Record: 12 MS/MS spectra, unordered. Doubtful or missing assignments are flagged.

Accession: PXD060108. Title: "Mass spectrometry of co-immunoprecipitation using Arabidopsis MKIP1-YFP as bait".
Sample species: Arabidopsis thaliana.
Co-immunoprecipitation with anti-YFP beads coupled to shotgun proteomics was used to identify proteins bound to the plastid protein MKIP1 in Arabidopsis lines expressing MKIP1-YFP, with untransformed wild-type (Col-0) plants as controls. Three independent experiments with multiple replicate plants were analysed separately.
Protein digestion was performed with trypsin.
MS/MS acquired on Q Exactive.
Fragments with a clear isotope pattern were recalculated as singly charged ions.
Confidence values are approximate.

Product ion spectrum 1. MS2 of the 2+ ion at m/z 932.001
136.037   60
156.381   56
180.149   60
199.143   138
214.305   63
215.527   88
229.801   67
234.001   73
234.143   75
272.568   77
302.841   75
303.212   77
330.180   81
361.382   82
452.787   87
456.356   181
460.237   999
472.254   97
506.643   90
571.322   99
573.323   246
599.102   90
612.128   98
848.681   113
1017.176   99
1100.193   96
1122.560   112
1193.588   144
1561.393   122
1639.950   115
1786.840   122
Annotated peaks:
234.143 → y2 +SK
460.237 → y4 +PE
573.323 → y5 +L
1122.560 → y10
1193.588 → y11 +A
199.143 → b2 +VV
330.180 → b3 +M
571.322 → b6 +LGA
Possible identities:
  VVMLGAVAGEYSLLPESK - very likely
Matched intensity: 48%
Bond coverage: 8 of 17
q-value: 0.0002

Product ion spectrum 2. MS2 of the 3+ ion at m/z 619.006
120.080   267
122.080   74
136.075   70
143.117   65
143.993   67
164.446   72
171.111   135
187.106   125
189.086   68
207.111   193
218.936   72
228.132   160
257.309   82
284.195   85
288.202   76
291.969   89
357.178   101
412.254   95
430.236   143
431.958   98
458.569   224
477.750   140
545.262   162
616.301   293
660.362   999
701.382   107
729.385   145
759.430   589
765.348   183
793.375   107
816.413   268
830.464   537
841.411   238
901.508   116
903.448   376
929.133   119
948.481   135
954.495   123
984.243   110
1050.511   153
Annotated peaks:
660.362 → y6
759.430 → y7 +V
830.464 → y8 +A
901.508 → y9 +A
729.385 → y14 2+
171.111 → b2 +AV
284.195 → b3 +I
841.411 → b8
954.495 → b9 +L
143.117 → a2
228.132 → internal-IN
412.254 → internal-AVLQ
Possible identities:
  AVINNNSQLAAVLQNSAK - very likely
Matched intensity: 45%
Bond coverage: 8 of 17
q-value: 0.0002

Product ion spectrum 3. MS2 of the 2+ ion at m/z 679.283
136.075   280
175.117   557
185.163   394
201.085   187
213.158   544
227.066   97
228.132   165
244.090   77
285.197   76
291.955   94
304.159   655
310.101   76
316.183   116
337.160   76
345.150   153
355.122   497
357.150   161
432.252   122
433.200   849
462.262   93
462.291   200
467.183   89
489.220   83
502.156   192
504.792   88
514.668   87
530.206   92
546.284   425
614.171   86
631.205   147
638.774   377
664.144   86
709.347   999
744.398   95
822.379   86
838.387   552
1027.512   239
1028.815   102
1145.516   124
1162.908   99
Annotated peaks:
175.117 → y1 +R
304.159 → y2 +E
433.200 → y3 +E
546.284 → y4 +I
709.347 → y5 +Y
838.387 → y6 +E
227.066 → b2-H2O
355.122 → b3-H2O
502.156 → b4-H2O
244.090 → internal-DQ
136.075 → imm Y
Possible identities:
  EDQM(+15.99)EYIEER - toss-up
  EDQM(+15.99)EYLEER - toss-up

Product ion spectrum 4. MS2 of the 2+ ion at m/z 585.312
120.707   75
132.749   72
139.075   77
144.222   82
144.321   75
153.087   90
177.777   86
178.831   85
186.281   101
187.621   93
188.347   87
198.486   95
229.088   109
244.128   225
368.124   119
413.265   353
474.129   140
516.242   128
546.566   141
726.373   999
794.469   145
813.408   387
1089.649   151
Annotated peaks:
516.242 → y4
726.373 → y6 +PI
813.408 → y7 +S
244.128 → b3 +TAA
Possible identities:
  TAALSPIPDER - very likely
Matched intensity: 44%
Bond coverage: 4 of 10
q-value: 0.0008

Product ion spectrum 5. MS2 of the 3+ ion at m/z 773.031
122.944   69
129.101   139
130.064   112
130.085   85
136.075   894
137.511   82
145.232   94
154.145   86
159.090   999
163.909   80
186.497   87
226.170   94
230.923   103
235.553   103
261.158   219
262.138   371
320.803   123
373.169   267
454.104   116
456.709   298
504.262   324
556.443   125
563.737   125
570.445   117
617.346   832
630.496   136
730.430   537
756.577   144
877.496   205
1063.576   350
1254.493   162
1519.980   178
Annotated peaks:
262.138 → y2 +DK
504.262 → y4 +LE
617.346 → y5 +I
730.430 → y6 +I
877.496 → y7 +F
1063.576 → y8 +W
1254.493 → b11
129.101 → y1-H2O
130.085 → y1-NH3
373.169 → y3-H2O
261.158 → internal-LF
136.075 → imm Y
159.090 → imm W
Possible identities:
  EGLFGHDDYGYWFIILEDK - very likely
Matched intensity: 70%
Bond coverage: 6 of 18
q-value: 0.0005

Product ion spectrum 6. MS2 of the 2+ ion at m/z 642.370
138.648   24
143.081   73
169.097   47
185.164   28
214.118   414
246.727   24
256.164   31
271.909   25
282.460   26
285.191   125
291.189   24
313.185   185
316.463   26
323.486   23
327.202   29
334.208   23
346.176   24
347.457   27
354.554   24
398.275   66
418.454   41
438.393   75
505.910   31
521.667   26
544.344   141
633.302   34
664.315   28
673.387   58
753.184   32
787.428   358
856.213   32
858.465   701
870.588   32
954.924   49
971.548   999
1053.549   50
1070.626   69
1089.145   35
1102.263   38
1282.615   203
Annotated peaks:
544.344 → y6
673.387 → y7 +E
787.428 → y8 +N
858.465 → y9 +A
971.548 → y10 +L
1070.626 → y11 +V
143.081 → b2 +AA
214.118 → b3 +A
313.185 → b4 +V
285.191 → a4
Possible identities:
  AAAVLANEGGLAVK - near certain
Matched intensity: 73%
Bond coverage: 7 of 13
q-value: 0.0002

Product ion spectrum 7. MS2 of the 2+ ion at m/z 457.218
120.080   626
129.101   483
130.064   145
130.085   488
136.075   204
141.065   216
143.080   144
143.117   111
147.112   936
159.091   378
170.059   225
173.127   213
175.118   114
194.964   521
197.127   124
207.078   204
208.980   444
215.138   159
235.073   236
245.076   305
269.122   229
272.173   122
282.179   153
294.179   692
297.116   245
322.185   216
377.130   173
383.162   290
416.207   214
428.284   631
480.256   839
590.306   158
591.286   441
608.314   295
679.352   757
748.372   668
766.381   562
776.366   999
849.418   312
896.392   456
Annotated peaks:
147.112 → y1 +K
294.179 → y2 +F
480.256 → y3 +W
608.314 → y4 +Q
679.352 → y5 +A
766.381 → y6 +S
235.073 → b2 +M(+15.99)S
129.101 → y1-H2O
130.085 → y1-NH3
590.306 → y4-H2O
591.286 → y4-NH3
748.372 → y6-H2O
207.078 → a2
120.080 → imm F
159.091 → imm W
Possible identities:
  M(+15.99)SAQWFK - very likely
Matched intensity: 53%
Bond coverage: 6 of 6
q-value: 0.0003

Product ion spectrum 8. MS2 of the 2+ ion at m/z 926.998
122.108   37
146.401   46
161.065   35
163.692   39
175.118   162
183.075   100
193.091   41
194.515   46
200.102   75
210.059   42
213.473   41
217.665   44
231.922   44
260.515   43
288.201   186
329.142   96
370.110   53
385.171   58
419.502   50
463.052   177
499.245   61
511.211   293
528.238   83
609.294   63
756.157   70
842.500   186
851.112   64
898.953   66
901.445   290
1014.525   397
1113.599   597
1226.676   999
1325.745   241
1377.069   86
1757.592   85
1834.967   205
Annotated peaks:
175.118 → y1 +R
288.201 → y2 +L
901.445 → y7
1014.525 → y8 +L
1113.599 → y9 +V
1226.676 → y10 +I
1325.745 → y11 +V
200.102 → b2 +QA
329.142 → b3 +E
528.238 → b5 +QA
183.075 → b2-NH3
511.211 → b5-NH3
609.294 → b6-H2O
Possible identities:
  QAEQAVIVLQQNQDLR - near certain
Matched intensity: 69%
Bond coverage: 9 of 15
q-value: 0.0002

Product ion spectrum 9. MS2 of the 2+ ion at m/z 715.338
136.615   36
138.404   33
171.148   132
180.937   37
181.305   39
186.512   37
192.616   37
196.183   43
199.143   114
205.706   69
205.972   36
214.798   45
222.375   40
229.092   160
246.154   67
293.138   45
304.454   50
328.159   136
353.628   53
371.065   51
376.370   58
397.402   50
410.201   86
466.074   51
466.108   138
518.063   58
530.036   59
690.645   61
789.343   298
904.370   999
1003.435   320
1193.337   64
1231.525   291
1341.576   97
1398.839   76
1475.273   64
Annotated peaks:
246.154 → y2 +AR
789.343 → y7
904.370 → y8 +D
1003.435 → y9 +V
1231.525 → y11 +NN
199.143 → b2 +VV
410.201 → b4-NH3
171.148 → a2
229.092 → internal-NN
328.159 → internal-VNN
Possible identities:
  VVNNVDEANNDAR - very likely
Matched intensity: 65%
Bond coverage: 5 of 12
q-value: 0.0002

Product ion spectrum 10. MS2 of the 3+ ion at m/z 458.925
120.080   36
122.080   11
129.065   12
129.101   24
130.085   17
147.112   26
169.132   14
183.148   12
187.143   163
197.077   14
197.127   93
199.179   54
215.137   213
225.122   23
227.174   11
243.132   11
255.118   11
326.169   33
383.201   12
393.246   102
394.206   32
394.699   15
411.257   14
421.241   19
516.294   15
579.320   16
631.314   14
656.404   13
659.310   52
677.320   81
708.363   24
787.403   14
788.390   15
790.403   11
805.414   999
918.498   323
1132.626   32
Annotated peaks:
147.112 → y1 +K
579.320 → y4 +RFE
708.363 → y5 +E
805.414 → y6 +P
918.498 → y7 +I
516.294 → y8 2+ +I
1132.626 → y9 +T
243.132 → b2 +EL
129.101 → y1-H2O
130.085 → y1-NH3
787.403 → y6-H2O
788.390 → y6-NH3
394.206 → y6-H2O 2+
394.699 → y6-NH3 2+
225.122 → b2-H2O
326.169 → b3-H2O
215.137 → a2
199.179 → internal-II-CO
227.174 → internal-II
383.201 → internal-PER
659.310 → internal-PERFE
120.080 → imm F
Possible identities:
  ELTIIPERFEK - near certain
Matched intensity: 77%
Bond coverage: 7 of 10
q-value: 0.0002

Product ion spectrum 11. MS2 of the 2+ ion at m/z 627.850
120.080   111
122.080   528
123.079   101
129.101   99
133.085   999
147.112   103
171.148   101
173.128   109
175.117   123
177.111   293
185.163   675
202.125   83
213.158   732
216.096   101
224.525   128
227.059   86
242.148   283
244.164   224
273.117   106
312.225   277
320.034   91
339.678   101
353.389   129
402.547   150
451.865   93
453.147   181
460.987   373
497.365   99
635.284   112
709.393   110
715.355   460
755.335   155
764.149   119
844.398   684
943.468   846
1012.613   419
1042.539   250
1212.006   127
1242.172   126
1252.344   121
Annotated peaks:
147.112 → y1 +K
715.355 → y7
844.398 → y8 +E
943.468 → y9 +V
1042.539 → y10 +V
213.158 → b2 +VL
312.225 → b3 +V
129.101 → y1-H2O
185.163 → a2
Possible identities:
  VLVVEGGPIDEK - very likely
Matched intensity: 41%
Bond coverage: 5 of 11
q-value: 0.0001

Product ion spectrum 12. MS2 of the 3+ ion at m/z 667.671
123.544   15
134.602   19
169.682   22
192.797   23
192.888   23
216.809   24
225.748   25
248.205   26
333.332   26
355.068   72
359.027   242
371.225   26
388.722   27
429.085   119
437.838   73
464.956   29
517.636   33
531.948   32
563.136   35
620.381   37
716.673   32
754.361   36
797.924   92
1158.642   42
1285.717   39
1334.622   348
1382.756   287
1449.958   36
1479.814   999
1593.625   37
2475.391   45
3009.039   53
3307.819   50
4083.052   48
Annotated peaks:
1285.717 → y12
1382.756 → y13 +P
1479.814 → y14 +P
797.924 → y15 2+ +D
Possible identities:
  DYQDPPPAPFIDGAELKK - toss-up